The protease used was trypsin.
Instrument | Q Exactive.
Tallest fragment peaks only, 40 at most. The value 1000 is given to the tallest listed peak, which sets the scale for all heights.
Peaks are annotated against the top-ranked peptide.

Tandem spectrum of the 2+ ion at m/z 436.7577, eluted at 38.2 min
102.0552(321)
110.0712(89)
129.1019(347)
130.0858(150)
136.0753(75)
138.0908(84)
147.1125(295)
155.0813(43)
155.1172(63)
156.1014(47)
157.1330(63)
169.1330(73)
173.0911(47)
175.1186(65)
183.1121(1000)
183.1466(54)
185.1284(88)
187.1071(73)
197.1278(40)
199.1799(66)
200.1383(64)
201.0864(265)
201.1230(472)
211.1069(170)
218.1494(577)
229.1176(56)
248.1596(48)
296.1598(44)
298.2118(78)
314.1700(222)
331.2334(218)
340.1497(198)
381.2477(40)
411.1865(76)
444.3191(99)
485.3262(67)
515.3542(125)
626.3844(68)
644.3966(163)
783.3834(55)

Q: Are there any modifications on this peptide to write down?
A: The answer is no.

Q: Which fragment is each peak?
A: 147.1125 y1; 218.1494 y2; 331.2334 y3; 444.3191 y4; 515.3542 y5; 644.3966 y6; 229.1176 b2; 129.1019 y1-H2O; 130.0858 y1-NH3; 200.1383 y2-H2O; 626.3844 y6-H2O; 211.1069 b2-H2O; 340.1497 b3-H2O; 411.1865 b4-H2O; 102.0552 a1; 201.1230 a2; 157.1330 int(AL-CO); 173.0911 int(EA-CO); 185.1284 int(AL); 201.0864 int(EA); 296.1598 int(EAL-H2O); 298.2118 int(ALI); 314.1700 int(EAL)

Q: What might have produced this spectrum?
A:
#1 EVEALIAK [99%]